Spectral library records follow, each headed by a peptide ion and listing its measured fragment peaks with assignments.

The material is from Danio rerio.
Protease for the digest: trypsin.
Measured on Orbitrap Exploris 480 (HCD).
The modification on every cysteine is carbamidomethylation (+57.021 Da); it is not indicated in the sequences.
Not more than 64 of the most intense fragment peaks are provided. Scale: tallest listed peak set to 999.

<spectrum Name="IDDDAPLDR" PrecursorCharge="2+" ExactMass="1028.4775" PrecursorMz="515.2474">
<mzs>459.294 916.401 674.293 571.320 801.373 500.284 129.102 858.413 787.377 175.119 686.345 201.124 120.081 313.189 971.499 756.499 572.389 545.249 229.118 166.087 157.133 147.076 646.296 685.468 362.240 136.076 244.167 147.113 943.511 216.135 346.087 185.129 110.071 275.209 287.134 183.114 156.077 483.260 199.181 830.421 573.379 130.050 416.209 759.383 270.183 286.176 441.283 231.061 898.397 187.109 417.126 343.198 255.147 130.087 754.383 234.124 199.108 782.359 187.145 769.352 215.140 783.377 337.652 143.118</mzs>
<intensities>999 975 942 655 570 496 491 424 360 311 293 267 243 236 235 231 224 216 186 179 174 173 158 144 138 126 121 115 115 112 112 111 109 108 105 104 104 95 93 91 90 86 85 84 79 78 75 67 65 64 62 62 60 58 58 56 51 51 51 51 50 50 50 48</intensities>
<assignment>"" "y8" "" "y5" "y7" "y4" "" "" "" "y1" "y6" "a2" "" "" "" "" "" "" "b2" "" "" "" "" "" "" "" "" "" "" "" "int(DDD)" "" "" "" "" "" "" "y4-NH3" "" "" "" "" "" "" "" "" "" "" "y8-H2O" "" "int(DDDA)" "" "" "" "" "" "" "" "" "" "" "" "" ""</assignment>
</spectrum>
Conf.: 99%

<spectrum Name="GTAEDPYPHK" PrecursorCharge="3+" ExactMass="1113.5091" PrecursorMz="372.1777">
<mzs>356.071 381.225 136.076 129.102 286.010 110.071 173.092 235.120 641.342 131.081 147.113 201.087 113.071 285.010 284.172 130.086 321.174 156.077 157.134 363.204 159.077 233.129 175.119 141.066 456.172 120.081 316.115 559.261 646.295 133.043 155.081 582.269 166.062 756.372 544.290 212.103 266.162 245.077 515.259 145.097 258.146 207.125 148.060 276.157 629.284 200.140 418.207 253.130 323.653 485.218 261.123 129.055 120.066 197.129 285.133 530.306 244.166 615.308 143.118 401.220 488.238 291.642 303.177 553.238</mzs>
<intensities>999 735 719 570 559 535 456 430 430 359 357 277 274 259 241 235 231 227 206 183 173 173 172 150 146 140 140 126 125 123 122 115 112 111 107 107 105 101 100 97 94 86 82 82 80 80 79 76 76 75 74 74 72 70 70 70 69 68 64 63 62 60 60 59</intensities>
<assignment>"" "y3" "immonium Y" "y1-H2O" "" "immonium H" "" "" "y5" "a2" "y1" "" "" "" "y2" "y1-NH3" "y5++" "" "" "" "b2" "" "" "b2-H2O" "b5-H2O" "" "int(AED)" "" "" "" "" "" "" "y6" "y4" "b3-H2O" "y2-H2O" "" "" "" "" "" "" "" "" "" "" "" "" "" "" "" "" "" "" "" "" "" "" "" "" "" "" ""</assignment>
</spectrum>
Conf.: 99%

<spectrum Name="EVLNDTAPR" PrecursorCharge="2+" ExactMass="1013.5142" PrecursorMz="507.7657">
<mzs>673.327 786.411 201.124 444.257 559.284 183.113 229.118 110.071 656.302 272.172 343.209 129.102 255.146 211.108 613.314 175.119 249.125 156.077 228.135 260.196 147.113 136.076 684.298 769.386 612.310 237.124 185.166 751.341 120.081 797.388 541.280 221.129 197.129 130.087 655.324 156.103 215.140 638.295 173.093 230.078 376.192 343.163 841.430 324.195 158.093 245.127 636.315 326.139 473.242 285.138 832.427 728.346 399.190 393.216 200.141 257.143 542.276 307.162 249.160 490.253 138.092 201.148 381.174 294.184</mzs>
<intensities>999 924 878 536 455 360 360 287 234 215 205 182 166 139 130 122 120 118 116 112 108 99 99 99 80 73 68 66 62 58 57 53 53 47 46 42 42 41 41 40 39 38 38 38 36 35 35 34 33 32 32 32 32 31 31 29 29 28 28 28 27 26 26 26</intensities>
<assignment>"y6" "y7" "a2" "y4" "y5" "" "b2" "" "y6-NH3" "y2" "y3" "" "y2-NH3" "b2-H2O" "" "y1" "" "" "int(LN)" "" "" "" "" "y7-NH3" "" "" "" "" "" "" "" "" "" "" "" "" "" "" "int(TA)" "int(ND)" "" "int(LND)" "" "b3-H2O" "y1-NH3" "" "" "" "" "" "" "" "" "" "int(LN-CO)" "" "" "" "" "" "" "" "" ""</assignment>
</spectrum>
Conf.: 99%

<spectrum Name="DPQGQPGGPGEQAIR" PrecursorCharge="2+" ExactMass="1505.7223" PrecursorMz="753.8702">
<mzs>981.512 1166.594 526.227 415.194 398.167 491.265 341.146 884.459 770.415 226.119 185.091 323.136 1109.573 827.439 213.087 1149.563 175.119 411.205 487.301 314.146 509.199 1294.653 186.088 235.144 964.481 297.120 736.328 1092.542 129.065 546.292 696.355 491.188 203.114 296.136 380.156 136.076 306.109 230.114 290.081 508.218 623.278 378.166 607.367 357.103 498.227 263.140 1277.633 619.245 963.499 737.322 329.109 735.331 374.131 359.241 195.077 638.824 358.172</mzs>
<intensities>999 169 149 145 89 69 67 66 63 52 45 41 40 38 33 33 32 30 29 29 28 28 25 25 24 24 23 19 19 18 18 18 17 16 15 15 15 15 15 14 14 13 13 13 13 13 12 12 12 12 12 11 11 10 10 10 10</intensities>
<assignment>"y10" "y12" "b5" "" "b4" "y10++" "b3" "y9" "y7" "int(PQ)" "a2" "b3-H2O" "y11" "y8" "b2" "y12-NH3" "y1" "" "y4" "int(QGQ)" "b5-NH3" "y13" "int(QG)" "" "y10-NH3" "" "" "y11-NH3" "" "" "y14++" "" "" "" "b4-H2O" "" "" "" "" "b5-H2O" "b6" "" "" "" "" "" "y13-NH3" "" "y10-H2O" "b8" "" "" "" "y3" "b2-H2O" "y13-H2O++" ""</assignment>
</spectrum>
Conf.: 99%